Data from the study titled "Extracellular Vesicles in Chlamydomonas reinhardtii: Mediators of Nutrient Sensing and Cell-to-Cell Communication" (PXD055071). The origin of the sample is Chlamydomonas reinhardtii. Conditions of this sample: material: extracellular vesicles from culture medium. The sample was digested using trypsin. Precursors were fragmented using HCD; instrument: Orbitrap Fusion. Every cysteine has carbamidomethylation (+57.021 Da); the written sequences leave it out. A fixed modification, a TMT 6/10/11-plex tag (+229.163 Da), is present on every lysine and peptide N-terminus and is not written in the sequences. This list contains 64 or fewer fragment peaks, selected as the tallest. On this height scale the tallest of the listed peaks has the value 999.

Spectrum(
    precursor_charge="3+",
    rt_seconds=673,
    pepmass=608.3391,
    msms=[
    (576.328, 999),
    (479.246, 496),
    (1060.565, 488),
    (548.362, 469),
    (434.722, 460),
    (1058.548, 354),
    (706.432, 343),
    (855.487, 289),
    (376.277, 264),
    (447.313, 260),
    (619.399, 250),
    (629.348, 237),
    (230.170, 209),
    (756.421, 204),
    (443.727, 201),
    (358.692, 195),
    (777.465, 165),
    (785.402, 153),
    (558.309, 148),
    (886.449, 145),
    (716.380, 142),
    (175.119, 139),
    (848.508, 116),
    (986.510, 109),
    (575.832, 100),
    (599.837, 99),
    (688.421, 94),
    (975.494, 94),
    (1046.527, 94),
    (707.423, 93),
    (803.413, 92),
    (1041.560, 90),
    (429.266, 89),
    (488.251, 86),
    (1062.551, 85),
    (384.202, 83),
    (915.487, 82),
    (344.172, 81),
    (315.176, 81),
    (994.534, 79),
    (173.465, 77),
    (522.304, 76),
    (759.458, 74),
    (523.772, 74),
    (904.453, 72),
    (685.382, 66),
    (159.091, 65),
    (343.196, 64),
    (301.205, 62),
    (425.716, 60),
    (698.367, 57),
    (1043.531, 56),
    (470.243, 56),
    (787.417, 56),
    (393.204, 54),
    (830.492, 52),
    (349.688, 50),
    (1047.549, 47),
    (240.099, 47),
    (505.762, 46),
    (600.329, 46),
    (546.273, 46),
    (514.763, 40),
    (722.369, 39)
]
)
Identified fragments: 376.28 y1+ +K; 447.31 y2+ +A; 548.36 y3+ +T; 619.40 y4+ +A; 706.43 y5+ +S; 777.47 y6+ +A; 848.51 y7+ +A; 429.27 b3+ +GAA; 558.31 b4+ +E; 629.35 b5+ +A; 716.38 b6+ +S; 803.41 b7+ +S; 904.45 b8+ +T; 975.49 b9+ +A; 1046.53 b10+ +A; 688.42 y5-H2O+; 759.46 y6-H2O+; 830.49 y7-H2O+; 698.37 b6-H2O+; 785.40 b7-H2O+; 886.45 b8-H2O+; 230.17 intact tag
Peptide matches:
1. GAAEASSTAAASATAK	strong
Modifications: only the fixed ones; Elemental formula: C70[13C]8H133N19[15N]2O28; Protein: Protein kinase domain-containing protein (CHLRE_17g739250v5, A0A2K3CRL8); Location: 13-28; Protein's organism: Chlamydomonas reinhardtii; Precursor neutral mass: 1821.995 Da; Order not fixed by the main ion series: G1-A3